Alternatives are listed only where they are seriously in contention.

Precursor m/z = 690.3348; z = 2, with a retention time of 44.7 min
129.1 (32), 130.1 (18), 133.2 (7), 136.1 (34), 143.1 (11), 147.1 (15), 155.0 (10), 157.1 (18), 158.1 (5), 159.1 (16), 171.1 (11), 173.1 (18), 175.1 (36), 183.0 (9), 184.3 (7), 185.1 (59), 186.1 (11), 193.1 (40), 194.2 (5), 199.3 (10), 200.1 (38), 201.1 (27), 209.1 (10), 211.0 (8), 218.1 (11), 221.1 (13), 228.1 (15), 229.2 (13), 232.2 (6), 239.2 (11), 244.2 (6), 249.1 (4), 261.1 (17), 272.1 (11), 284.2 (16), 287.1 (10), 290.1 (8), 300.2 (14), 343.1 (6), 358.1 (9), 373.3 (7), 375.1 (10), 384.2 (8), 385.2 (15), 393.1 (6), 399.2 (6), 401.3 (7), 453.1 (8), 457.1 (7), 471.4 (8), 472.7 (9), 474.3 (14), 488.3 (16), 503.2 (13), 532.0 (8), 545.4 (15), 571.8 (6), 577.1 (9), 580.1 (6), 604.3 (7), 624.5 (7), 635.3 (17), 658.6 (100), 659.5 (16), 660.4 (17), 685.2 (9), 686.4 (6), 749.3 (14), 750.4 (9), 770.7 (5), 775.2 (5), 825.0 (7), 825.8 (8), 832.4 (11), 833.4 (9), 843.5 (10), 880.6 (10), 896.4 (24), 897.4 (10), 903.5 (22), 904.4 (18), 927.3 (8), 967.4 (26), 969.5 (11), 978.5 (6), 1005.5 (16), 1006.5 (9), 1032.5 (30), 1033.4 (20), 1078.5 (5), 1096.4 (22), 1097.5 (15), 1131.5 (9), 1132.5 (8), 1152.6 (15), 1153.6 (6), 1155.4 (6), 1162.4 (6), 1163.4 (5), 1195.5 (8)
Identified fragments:
175.1	y1
401.3	y3
488.3	y4
635.3	y5
749.3	y6
375.1	y6^2
896.4	y7
967.4	y8
1096.4	y9
1195.5	y10
185.1	b2
284.2	b3
287.1	y2-NH3
384.2	y3-NH3
1078.5	y9-H2O
157.1	a2
385.2	a4
897.4	y7 iso1
1097.5	y9 iso1
Ranked matches: {"IAVEAFNM(+15.99)SPER": 0.99}
Modifications: oxidation on M8
Calculated mass: 1378.6551 Da
Mass error: -0.0 ppm
Protein: Putative S-adenosyl-L-methionine-dependent methyltransferase MSMEG_0093 (MSMEG_0093, A0QNM1)
Precursor neutral mass: 1378.655 Da
Order not fixed by the main ion series: I1-A2, P10-E11

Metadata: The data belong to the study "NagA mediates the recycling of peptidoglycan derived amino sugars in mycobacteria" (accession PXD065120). Sampled organism(s): Mycolicibacterium smegmatis. Protein digestion was performed with trypsin. Mass spectrometer: Orbitrap Fusion. MS2 resolution: low (0.5 m/z tolerance).